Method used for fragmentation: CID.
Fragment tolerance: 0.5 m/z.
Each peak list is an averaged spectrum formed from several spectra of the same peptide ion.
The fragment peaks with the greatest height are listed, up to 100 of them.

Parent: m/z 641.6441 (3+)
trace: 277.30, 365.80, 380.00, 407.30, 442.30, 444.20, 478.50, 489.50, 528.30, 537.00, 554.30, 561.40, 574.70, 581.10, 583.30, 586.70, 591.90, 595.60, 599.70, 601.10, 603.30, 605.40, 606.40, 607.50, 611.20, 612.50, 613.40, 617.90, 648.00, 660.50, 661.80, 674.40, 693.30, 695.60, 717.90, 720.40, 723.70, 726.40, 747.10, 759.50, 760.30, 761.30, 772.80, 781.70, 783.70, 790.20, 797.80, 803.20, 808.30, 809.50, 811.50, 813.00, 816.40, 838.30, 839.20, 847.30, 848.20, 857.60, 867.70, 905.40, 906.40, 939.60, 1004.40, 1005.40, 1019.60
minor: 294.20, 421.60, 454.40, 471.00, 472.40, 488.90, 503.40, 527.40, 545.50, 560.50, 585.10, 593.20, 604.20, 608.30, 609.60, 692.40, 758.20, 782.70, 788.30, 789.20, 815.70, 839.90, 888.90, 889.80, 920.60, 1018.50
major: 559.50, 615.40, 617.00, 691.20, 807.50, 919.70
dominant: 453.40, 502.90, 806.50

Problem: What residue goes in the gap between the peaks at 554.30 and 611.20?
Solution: Difference 56.90, in line with glycine (G) (residue mass 57.02).

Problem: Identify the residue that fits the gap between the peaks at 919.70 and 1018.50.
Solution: The gap amounts to 98.80; the matching residue is valine (V) at residue mass 99.07.

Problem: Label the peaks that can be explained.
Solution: 294.20: b2; 453.40: b7²⁺; 502.90: b8²⁺; 554.30: b4; 559.50: b9²⁺ or b14³⁺; 593.20: b5-H2O or b15³⁺; 604.20: y5; 611.20: b5; 617.00: b10²⁺; 691.20: y6; 781.70: b13²⁺; 788.30: y7-H2O; 806.50: y7; 807.50: y7 M+1; 815.70: y14²⁺; 838.30: b14²⁺; 888.90: b15²⁺; 905.40: b7; 906.40: b7 M+1; 919.70: y8; 920.60: y8 M+1; 1004.40: b8; 1018.50: y9; 1019.60: y9 M+1

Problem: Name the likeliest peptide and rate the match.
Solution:
* HRPYGFM[Oxidation]VLDSNQNTK (near certain)

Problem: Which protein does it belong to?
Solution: Uncharacterized helicase C694.02 (SPAC694.02, Q9P7T8), residues 134 to 149.

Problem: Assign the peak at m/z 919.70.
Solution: That peak, m/z 919.70, is y8: the last 8 residues (LDSNQNTK), charge 1+.

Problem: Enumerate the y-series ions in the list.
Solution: y5, y6, y7, y8, y9 and y14.

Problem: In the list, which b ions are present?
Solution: b2, b4, b5, b7, b8, b10, b13, b14 and b15.